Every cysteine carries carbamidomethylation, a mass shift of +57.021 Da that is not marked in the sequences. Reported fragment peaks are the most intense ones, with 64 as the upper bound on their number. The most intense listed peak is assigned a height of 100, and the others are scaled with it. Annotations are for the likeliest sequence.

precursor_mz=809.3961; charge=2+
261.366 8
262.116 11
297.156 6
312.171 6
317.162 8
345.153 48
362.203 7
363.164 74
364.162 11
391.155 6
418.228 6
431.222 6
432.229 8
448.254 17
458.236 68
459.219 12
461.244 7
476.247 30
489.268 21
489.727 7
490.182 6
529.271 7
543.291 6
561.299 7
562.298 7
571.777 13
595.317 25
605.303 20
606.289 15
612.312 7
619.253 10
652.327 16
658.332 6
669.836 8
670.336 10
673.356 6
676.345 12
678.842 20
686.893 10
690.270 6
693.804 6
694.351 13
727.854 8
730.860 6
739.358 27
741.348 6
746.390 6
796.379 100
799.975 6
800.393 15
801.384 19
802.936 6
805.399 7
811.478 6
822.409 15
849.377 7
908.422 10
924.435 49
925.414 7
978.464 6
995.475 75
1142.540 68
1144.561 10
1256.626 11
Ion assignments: 418.228 = y_4 | 489.268 = y_5 +A | 652.327 = y_6 +Y | 739.358 = y_7 +S | 796.379 = y_8 +G | 924.435 = y_9 +Q | 995.475 = y_10 +A | 1142.540 = y_11 +F | 571.777 = y_11 2+ | 678.842 = y_13 2+ +TL | 262.116 = b_2 +FN | 363.164 = b_3 +T | 476.247 = b_4 +L | 694.351 = b_6 +FA | 822.409 = b_7 +Q | 489.727 = y_10-NH3 2+ | 669.836 = y_13-H2O 2+ | 345.153 = b_3-H2O | 458.236 = b_4-H2O | 459.219 = b_4-NH3 | 605.303 = b_5-H2O | 606.289 = b_5-NH3 | 676.345 = b_6-H2O | 448.254 = a_4 | 800.393 = prec-H2O 2+ | 362.203 = int TLF | 670.336 = y_13-H2O 2+ isotope
Putative IDs:
1. FNTLFAQGSYAEAAK: 99%
Modified residues: none
Precursor mass error: -3.6 ppm
Intensity explained: 72%
Backbone bonds with an ion: 10 of 14
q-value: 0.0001
Order taken from the database: F1-N2, E12-K15

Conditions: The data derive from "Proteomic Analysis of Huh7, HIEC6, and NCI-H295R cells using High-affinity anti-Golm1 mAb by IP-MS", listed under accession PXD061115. Derived from Homo sapiens. Experimental condition: strain: NCI-H295R; treatment: control IgG pull-down; extract: immunoprecipitation. Proteins were proteolysed with trypsin. The instrument used was Bruker Daltonics timsTOF series.